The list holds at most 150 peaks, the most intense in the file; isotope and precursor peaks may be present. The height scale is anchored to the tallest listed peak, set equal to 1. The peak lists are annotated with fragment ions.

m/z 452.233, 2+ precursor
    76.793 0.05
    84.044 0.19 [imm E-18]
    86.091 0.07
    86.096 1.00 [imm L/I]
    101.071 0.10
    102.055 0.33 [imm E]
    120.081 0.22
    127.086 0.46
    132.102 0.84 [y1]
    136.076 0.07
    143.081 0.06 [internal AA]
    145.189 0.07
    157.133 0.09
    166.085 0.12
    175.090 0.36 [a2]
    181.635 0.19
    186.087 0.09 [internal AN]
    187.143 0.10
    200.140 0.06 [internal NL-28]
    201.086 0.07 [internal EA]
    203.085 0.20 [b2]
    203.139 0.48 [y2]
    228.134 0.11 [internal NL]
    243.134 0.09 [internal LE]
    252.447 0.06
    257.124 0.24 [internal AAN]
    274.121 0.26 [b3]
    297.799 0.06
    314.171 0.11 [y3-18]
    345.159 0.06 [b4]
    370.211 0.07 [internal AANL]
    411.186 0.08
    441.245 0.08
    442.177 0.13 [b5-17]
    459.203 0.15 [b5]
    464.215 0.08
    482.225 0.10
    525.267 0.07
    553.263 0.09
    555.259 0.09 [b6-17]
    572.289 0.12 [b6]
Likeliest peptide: AMAANLEAL (very strong, 99%)
Mods: none | Formula: C38H66N10O13S | Intensity explained: 70% | Bond coverage: 7 of 8 | Cleavage: one end was not made by the enzyme

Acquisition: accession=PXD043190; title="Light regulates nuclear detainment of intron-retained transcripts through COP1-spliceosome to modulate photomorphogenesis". The sample derives from Arabidopsis thaliana. Experimental condition: genotype: DCS2 overexpression (YFP tag); treatment: immunoprecipitation bait DCS2 (YFP tag). Digestion of the proteins employed trypsin. MS/MS on Orbitrap Fusion, fragmentation by HCD.